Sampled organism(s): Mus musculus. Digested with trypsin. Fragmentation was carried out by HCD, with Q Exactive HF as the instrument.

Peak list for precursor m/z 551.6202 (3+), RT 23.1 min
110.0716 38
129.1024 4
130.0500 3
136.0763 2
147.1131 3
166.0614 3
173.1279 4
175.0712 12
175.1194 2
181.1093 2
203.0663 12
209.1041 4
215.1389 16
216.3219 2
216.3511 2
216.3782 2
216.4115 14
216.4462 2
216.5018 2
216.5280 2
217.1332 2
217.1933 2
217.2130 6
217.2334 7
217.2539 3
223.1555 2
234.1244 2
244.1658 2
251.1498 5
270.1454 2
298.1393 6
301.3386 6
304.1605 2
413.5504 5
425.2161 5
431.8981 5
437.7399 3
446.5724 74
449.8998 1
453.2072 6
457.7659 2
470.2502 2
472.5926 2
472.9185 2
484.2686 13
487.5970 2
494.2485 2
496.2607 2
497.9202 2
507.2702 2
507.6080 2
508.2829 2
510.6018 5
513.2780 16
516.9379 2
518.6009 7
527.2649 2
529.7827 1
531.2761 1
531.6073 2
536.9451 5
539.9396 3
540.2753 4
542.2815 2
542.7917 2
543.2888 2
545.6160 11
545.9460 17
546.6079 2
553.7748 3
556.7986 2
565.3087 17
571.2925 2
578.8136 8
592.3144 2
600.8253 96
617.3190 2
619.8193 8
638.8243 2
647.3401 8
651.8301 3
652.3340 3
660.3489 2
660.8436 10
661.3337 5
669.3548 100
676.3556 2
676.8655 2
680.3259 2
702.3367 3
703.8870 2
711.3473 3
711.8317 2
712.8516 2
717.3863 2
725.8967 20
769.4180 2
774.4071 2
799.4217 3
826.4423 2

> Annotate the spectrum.
215.1389 -> y2 +PV, 457.7659 -> y8++, 508.2829 -> y9++ +T, 565.3087 -> y10++ +N, 600.8253 -> y11++ +A, 669.3548 -> y12++ +H, 446.5724 -> y12+++, 725.8967 -> y13++ +L, 484.2686 -> y13+++, 769.4180 -> y14++ +S, 513.2780 -> y14+++, 203.0663 -> b2 +DS, 453.2072 -> b4 +LH, 826.4423 -> y7-NH3, 556.7986 -> y10-NH3++, 592.3144 -> y11-NH3++, 660.3489 -> y12-H2O++, 660.8436 -> y12-NH3++, 717.3863 -> y13-NH3++, 298.1393 -> b3-H2O, 711.3473 -> b13-NH3++, 175.0712 -> a2, 425.2161 -> a4, 545.6160 -> parent-H2O+++, 545.9460 -> parent-NH3+++, 181.1093 -> HA-CO internal, 209.1041 -> HA internal, 223.1555 -> LH-CO internal, 251.1498 -> LH internal, 110.0716 -> immonium H

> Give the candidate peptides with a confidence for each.
DSLHANTANRRTTPV
Assignment confidence: 0.99
Alternative assignments: none close